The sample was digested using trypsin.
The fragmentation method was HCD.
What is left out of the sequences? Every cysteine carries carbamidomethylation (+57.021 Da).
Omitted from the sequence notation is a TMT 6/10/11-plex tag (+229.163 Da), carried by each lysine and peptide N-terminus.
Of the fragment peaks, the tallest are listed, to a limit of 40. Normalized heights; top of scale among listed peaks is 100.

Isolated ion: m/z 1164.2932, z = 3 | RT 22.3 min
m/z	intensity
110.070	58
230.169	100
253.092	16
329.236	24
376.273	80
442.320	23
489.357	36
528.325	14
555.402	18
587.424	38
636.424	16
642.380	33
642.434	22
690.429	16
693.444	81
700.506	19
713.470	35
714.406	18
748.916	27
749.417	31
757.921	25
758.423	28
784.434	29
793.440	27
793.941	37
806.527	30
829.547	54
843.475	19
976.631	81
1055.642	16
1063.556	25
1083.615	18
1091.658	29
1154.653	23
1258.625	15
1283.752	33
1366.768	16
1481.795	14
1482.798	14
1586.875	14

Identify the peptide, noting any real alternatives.
1. KIEPELDGSSAVTSHDSSTN(+0.98)GLIGFIK - high

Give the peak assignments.
y1 376.273
y2 489.357
y3 636.424
y4 693.444
y5 806.527
y7 976.631
y8 1091.658
y11 1366.768
y12 1481.795
b1 587.424
b2 700.506
b3 829.547
b5 1055.642
b5++ 528.325
b7 1283.752
b7++ 642.380
b9++ 714.406
b10++ 757.921
b11++ 793.440
b10-H2O++ 748.916
b11-H2O++ 784.434
int(HD) 253.092
H immonium 110.070
cleaved tag 230.169
b10-H2O++ isotope 749.417
b10++ isotope 758.423
b11++ isotope 793.941
y12 isotope 1482.798

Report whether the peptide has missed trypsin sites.
1, after K1.